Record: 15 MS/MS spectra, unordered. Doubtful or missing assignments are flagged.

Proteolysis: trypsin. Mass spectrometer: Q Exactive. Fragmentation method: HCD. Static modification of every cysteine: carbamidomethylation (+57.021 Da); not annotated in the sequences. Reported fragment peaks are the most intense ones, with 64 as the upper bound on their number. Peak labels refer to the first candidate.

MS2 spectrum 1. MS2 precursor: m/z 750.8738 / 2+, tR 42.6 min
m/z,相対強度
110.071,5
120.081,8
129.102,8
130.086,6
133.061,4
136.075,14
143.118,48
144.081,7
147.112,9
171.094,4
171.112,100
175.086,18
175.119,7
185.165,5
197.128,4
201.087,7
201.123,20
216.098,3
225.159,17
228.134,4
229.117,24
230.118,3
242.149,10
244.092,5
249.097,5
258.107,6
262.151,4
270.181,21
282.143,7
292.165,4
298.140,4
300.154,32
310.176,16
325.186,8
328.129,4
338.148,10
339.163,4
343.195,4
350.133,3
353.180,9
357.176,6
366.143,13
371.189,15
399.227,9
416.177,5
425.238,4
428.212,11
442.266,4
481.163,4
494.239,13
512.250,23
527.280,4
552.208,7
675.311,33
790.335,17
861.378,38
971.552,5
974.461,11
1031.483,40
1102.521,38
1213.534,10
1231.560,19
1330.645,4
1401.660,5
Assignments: none made
Peptide call: no reliable match

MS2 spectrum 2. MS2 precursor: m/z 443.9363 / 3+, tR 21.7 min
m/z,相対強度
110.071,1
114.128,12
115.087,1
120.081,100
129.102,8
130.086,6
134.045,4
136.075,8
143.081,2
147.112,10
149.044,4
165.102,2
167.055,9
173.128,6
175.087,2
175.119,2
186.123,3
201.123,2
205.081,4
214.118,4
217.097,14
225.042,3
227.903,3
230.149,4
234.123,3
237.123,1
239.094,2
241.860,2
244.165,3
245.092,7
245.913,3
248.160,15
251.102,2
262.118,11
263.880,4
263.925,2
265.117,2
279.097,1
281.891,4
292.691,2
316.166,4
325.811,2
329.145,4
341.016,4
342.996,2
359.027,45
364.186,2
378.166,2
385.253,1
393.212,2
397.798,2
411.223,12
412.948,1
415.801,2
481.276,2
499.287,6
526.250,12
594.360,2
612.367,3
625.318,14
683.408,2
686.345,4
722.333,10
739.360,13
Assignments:
mz,ion
147.11,y1 +K
248.16,y2 +T
686.35,b6
393.21,b7++ +V
129.10,y1-H2O
130.09,y1-NH3
230.15,y2-H2O
Peptide call: TGKRDQVIIATK
ID confidence: 50%
Other possibilities: another sequence or form (prob. 50%)

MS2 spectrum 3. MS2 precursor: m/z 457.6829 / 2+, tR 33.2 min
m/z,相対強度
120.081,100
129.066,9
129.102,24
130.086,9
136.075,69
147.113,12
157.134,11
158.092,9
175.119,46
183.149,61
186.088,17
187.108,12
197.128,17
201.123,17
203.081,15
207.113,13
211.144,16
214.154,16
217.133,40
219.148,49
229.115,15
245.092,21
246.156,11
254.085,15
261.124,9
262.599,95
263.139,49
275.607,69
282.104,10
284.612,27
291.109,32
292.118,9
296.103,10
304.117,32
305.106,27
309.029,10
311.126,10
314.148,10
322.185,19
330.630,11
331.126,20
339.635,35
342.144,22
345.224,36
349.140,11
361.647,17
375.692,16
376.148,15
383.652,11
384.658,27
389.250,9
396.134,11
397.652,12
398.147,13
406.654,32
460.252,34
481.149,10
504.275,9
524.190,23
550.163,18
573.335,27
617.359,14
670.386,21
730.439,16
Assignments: none made
Peptide call: no reliable match

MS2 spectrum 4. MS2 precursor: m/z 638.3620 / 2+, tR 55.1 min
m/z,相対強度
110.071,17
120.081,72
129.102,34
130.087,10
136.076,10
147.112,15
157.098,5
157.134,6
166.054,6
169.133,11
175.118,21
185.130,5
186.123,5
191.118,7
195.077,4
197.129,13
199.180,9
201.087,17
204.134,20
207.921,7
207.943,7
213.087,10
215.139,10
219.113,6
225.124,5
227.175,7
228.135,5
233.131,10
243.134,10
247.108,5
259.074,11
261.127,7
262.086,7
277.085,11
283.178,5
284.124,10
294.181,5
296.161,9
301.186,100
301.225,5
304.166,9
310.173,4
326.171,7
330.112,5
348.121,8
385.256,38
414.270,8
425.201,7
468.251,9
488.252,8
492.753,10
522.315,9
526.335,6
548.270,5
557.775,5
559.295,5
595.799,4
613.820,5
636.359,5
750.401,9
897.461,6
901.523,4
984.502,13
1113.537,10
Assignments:
mz,ion
147.11,y1 +K
204.13,y2 +G
301.19,y3 +P
414.27,y4 +L
901.52,y8
157.10,b2 +GV
304.17,b3 +F
130.09,y1-NH3
186.12,y2-H2O
283.18,y3-H2O
129.10,a2
488.25,int M(ox)LNL
120.08,imm(F)
Peptide call: GVFAM(ox)LNLLPGK
ID confidence: 90%
PTMs: oxidation on M5
Chemical formula: C59H98N14O15S
Calculated monoisotopic mass: 1274.7057 Da
Precursor mass error: +3.0 ppm
Intensity explained: 40%
Bond coverage: 7 of 11
Stretches of unproven order: G1-V2, M5-L8

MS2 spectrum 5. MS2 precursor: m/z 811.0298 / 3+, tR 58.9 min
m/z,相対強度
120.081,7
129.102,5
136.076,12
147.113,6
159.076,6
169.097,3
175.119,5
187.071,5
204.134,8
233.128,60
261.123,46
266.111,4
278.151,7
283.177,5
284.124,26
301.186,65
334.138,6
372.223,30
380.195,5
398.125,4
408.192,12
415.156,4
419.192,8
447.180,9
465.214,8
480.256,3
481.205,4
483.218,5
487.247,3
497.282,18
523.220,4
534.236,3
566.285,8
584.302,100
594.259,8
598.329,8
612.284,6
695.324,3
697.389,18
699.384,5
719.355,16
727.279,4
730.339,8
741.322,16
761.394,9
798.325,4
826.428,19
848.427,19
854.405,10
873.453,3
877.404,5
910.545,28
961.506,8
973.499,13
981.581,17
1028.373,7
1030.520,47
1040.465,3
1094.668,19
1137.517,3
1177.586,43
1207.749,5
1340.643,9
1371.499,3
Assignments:
mz,ion
175.12,y1 +R
497.28,y4 +PPQ
598.33,y5 +T
761.39,y6 +Y
848.43,y7 +S
961.51,y8 +I
261.12,b2 +M(ox)L
727.28,b6
798.33,b7 +A
1028.37,b9 +DD
1371.50,b12 +IDD
480.26,y4-NH3
233.13,a2
334.14,int FAD
120.08,imm(F)
136.08,imm(Y)
Peptide call: M(ox)LDM(ox)GFADDIDDVISYTPPQR
ID confidence: 99%
PTMs: oxidation on M1 and oxidation on M4
Chemical formula: C104H159N25O38S2
Calculated monoisotopic mass: 2430.0719 Da
Precursor mass error: -1.8 ppm
Intensity explained: 25%
Bond coverage: 11 of 20
Stretches of unproven order: M1-L2, D3-F6, I10-D12, P18-Q20

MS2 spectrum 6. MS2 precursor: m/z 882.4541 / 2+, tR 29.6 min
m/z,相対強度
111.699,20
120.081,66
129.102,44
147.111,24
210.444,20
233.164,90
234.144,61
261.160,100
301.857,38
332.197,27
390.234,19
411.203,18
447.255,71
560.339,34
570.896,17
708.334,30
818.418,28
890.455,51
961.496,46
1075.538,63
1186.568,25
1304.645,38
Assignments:
mz,ion
147.11,y1 +K
234.14,y2 +S
390.23,y4 +GV
447.26,y5 +G
560.34,y6 +I
890.46,y9 +SDQ
961.50,y10 +A
1075.54,y11 +N
1304.65,y13 +TQ
261.16,b2 +FL
332.20,b3 +A
129.10,y1-H2O
708.33,y14-NH3++
233.16,a2
120.08,imm(F)
Peptide call: FLAQTQNASDQIGGVSK
ID confidence: 99%
PTMs: none
Chemical formula: C75H122N22O27
Calculated monoisotopic mass: 1762.8850 Da
Precursor mass error: +4.9 ppm
Intensity explained: 82%
Bond coverage: 11 of 16
Stretches of unproven order: F1-L2, T5-Q6, S9-Q11, G14-V15

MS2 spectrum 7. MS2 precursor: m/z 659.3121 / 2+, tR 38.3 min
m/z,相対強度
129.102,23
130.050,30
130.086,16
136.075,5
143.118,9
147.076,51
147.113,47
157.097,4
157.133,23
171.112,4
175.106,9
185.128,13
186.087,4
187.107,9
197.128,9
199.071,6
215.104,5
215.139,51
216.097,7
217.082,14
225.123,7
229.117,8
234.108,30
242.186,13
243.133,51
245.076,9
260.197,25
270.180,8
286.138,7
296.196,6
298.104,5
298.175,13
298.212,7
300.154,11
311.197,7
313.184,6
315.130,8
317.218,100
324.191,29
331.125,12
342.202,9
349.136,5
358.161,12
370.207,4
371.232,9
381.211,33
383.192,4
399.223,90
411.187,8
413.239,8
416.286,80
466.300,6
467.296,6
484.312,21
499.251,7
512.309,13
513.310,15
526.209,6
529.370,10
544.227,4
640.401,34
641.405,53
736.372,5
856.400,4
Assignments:
mz,ion
147.08,y1 +Q
234.11,y2 +S
349.14,y3 +D
185.13,b2 +AI
313.18,b3 +Q
370.21,b4 +G
499.25,b5 +E
856.40,b8 +LDE
130.05,y1-NH3
216.10,y2-H2O
217.08,y2-NH3
331.13,y3-H2O
157.13,a2
Peptide call: AIQGELDEIDSQ
ID confidence: 98%
PTMs: none
Chemical formula: C54H88N14O24
Calculated monoisotopic mass: 1316.6096 Da
Precursor mass error: +0.0 ppm
Intensity explained: 18%
Bond coverage: 8 of 11
Stretches of unproven order: A1-I2, L6-E8

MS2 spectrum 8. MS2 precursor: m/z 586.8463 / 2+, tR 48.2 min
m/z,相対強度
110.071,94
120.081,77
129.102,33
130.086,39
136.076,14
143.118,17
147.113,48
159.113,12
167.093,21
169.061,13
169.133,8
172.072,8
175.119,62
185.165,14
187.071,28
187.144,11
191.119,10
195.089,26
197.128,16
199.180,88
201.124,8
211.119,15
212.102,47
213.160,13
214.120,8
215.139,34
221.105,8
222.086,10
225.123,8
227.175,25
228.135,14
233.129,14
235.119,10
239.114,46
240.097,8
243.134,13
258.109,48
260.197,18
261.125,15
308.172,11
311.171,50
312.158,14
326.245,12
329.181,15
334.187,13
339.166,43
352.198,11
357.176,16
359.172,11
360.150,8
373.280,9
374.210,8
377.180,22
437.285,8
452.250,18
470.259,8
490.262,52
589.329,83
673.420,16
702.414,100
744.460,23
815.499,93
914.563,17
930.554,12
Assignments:
mz,ion
147.11,y1 +K
260.20,y2 +L
673.42,y7
744.46,y8 +A
930.55,y10 +SV
243.13,b2 +EL
129.10,y1-H2O
130.09,y1-NH3
225.12,b2-H2O
312.16,b3-H2O
215.14,a2
Peptide call: ELSVAAAALSLK
ID confidence: 75%
Other possibilities: another sequence or form (prob. 25%)

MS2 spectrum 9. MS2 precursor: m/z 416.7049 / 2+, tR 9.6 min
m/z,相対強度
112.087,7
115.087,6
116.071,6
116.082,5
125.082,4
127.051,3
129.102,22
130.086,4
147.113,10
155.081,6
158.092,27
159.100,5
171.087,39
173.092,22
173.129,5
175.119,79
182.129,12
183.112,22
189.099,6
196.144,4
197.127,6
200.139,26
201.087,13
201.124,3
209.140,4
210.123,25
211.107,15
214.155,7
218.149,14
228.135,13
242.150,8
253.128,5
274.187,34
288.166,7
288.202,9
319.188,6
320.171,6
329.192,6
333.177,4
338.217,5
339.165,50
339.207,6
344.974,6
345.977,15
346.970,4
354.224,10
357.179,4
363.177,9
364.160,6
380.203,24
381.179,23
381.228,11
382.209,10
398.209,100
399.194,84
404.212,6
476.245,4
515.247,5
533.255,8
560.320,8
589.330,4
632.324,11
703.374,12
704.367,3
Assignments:
mz,ion
147.11,y1 +K
218.15,y2 +A
333.18,y3 +D
404.21,y4 +A
533.26,y5 +E
632.32,y6 +V
201.09,b2 +AE
129.10,y1-H2O
130.09,y1-NH3
200.14,y2-H2O
201.12,y2-NH3
515.25,y5-H2O
173.09,a2
Peptide call: AEVEADAK
ID confidence: 90%
PTMs: none
Chemical formula: C34H57N9O15
Calculated monoisotopic mass: 831.3974 Da
Precursor mass error: -2.6 ppm
Intensity explained: 16%
Bond coverage: 6 of 7
Stretches of unproven order: A1-E2

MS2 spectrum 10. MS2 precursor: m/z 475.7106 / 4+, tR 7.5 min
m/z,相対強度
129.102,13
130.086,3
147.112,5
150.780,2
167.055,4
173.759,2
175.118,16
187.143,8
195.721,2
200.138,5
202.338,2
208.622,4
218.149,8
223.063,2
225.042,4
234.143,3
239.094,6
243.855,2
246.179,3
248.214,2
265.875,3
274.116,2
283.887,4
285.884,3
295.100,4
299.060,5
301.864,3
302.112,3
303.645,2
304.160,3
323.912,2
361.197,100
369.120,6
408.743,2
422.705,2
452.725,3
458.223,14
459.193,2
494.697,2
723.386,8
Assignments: none made
Peptide call: no peptide assigned

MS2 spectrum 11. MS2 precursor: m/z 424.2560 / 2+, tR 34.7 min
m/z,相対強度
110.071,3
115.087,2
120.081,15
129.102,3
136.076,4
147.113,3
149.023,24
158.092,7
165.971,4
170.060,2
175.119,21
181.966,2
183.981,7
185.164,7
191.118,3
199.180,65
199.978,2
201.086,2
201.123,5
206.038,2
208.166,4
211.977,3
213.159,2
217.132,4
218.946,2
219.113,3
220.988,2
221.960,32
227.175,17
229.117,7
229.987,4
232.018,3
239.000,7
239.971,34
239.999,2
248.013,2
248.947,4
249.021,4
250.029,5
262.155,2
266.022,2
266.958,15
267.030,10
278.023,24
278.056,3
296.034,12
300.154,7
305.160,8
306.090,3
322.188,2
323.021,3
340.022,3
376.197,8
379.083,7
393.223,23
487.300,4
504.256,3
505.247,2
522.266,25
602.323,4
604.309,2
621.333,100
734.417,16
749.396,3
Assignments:
mz,ion
175.12,y1 +R
322.19,y2 +F
393.22,y3 +A
522.27,y4 +E
621.33,y5 +V
734.42,y6 +I
227.18,b2 +II
158.09,y1-NH3
305.16,y2-NH3
376.20,y3-NH3
504.26,y4-H2O
604.31,y5-NH3
199.18,a2
185.16,int IV-CO
191.12,int AF-CO
201.09,int EA
201.12,int VE-CO
213.16,int IV
219.11,int AF
229.12,int VE
300.15,int VEA
120.08,imm(F)
Peptide call: IIVEAFR
ID confidence: 90%
Other possibilities: LIVEAFR (prob. 5%)
The sequence fits with Ile and with Leu.
PTMs: none
Chemical formula: C40H66N10O10
Calculated monoisotopic mass: 846.4963 Da
Precursor mass error: +1.3 ppm
Intensity explained: 57%
Bond coverage: 6 of 6
Stretches of unproven order: none

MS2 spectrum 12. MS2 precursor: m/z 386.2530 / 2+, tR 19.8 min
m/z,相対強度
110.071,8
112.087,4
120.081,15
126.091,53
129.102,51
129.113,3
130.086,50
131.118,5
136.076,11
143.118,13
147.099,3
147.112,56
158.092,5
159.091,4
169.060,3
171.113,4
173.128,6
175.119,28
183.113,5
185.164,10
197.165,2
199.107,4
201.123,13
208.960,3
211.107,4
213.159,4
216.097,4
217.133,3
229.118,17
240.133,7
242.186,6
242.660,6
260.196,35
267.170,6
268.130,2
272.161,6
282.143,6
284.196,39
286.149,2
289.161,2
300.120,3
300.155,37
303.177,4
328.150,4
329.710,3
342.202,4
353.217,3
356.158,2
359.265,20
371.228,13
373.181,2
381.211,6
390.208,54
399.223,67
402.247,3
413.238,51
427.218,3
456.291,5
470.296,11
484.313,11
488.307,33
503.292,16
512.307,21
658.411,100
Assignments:
mz,ion
147.11,y1 +K
260.20,y2 +I
488.31,y4 +DL
658.41,y6 +GL
329.71,y6++
171.11,b2 +LG
284.20,b3 +L
399.22,b4 +D
512.31,b5 +L
129.10,y1-H2O
130.09,y1-NH3
242.19,y2-H2O
470.30,y4-H2O
381.21,b4-H2O
143.12,a2
371.23,a4
484.31,a5
201.12,int LD-CO
229.12,int LD
342.20,int LDL
Peptide call: LGLDLIK
ID confidence: 30%
Other possibilities: LGLDIIK (prob. 30%); LVAVELK (prob. 20%); another sequence or form (prob. 20%)

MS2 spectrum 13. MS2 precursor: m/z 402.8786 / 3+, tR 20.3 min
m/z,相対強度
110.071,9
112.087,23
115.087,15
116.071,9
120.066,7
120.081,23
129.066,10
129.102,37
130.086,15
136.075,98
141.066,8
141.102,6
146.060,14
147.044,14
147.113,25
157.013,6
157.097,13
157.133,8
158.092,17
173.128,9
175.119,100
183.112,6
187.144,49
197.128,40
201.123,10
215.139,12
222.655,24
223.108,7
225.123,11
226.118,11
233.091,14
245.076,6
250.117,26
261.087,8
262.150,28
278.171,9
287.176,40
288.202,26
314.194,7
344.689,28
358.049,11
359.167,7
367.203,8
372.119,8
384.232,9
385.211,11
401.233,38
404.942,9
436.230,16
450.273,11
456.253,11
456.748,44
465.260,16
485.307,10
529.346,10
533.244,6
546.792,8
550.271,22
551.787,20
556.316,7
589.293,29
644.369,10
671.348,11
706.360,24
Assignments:
mz,ion
175.12,y1 +R
222.66,y3++ +IR
287.18,y4++ +E
344.69,y5++ +D
401.23,y6++ +L
465.26,y7++ +Q
546.79,y8++ +Y
158.09,y1-NH3
314.19,y2-NH3
556.32,y4-NH3
278.17,y4-H2O++
671.35,y5-NH3
456.25,y7-H2O++
456.75,y7-NH3++
261.09,b2-NH3
250.12,a2
245.08,int DE
112.09,imm(R-NH3)
136.08,imm(Y)
Peptide call: NYQLDEIRR
ID confidence: 99%
PTMs: none
Chemical formula: C51H83N17O17
Calculated monoisotopic mass: 1205.6153 Da
Precursor mass error: -1.1 ppm
Intensity explained: 44%
Bond coverage: 7 of 8
Stretches of unproven order: I7-R8

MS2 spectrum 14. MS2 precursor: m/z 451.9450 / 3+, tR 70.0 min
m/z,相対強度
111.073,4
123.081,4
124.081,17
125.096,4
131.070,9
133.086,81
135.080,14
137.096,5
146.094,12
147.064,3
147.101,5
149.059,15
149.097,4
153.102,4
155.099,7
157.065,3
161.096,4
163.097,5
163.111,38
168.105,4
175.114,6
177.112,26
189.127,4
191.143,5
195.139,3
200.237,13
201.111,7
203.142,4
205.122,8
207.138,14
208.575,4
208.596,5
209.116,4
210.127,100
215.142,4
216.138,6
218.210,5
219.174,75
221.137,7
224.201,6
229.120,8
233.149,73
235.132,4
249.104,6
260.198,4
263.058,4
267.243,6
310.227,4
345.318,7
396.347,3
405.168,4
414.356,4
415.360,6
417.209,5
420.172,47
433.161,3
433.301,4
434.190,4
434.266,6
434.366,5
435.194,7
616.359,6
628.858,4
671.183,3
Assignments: none made
Peptide call: unidentified

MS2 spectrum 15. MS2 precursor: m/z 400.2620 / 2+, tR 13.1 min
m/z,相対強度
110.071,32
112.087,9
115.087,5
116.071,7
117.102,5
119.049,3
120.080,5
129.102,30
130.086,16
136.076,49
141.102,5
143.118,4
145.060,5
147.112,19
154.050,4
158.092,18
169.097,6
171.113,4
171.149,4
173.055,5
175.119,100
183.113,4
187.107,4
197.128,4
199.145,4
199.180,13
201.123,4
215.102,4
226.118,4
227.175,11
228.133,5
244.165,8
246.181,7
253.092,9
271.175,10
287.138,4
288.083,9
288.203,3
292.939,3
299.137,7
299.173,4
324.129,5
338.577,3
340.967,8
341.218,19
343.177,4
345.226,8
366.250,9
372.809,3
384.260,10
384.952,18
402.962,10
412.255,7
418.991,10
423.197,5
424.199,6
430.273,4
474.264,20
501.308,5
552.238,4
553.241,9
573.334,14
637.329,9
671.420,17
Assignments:
mz,ion
175.12,y1 +R
288.20,y2 +I
430.27,y4 +AA
501.31,y5 +A
671.42,y7 +GL
158.09,y1-NH3
271.18,y2-NH3
169.10,b2-NH3
112.09,imm(R-NH3)
Peptide call: KGLAAAIR
ID confidence: 80%
Other possibilities: another sequence or form (prob. 20%)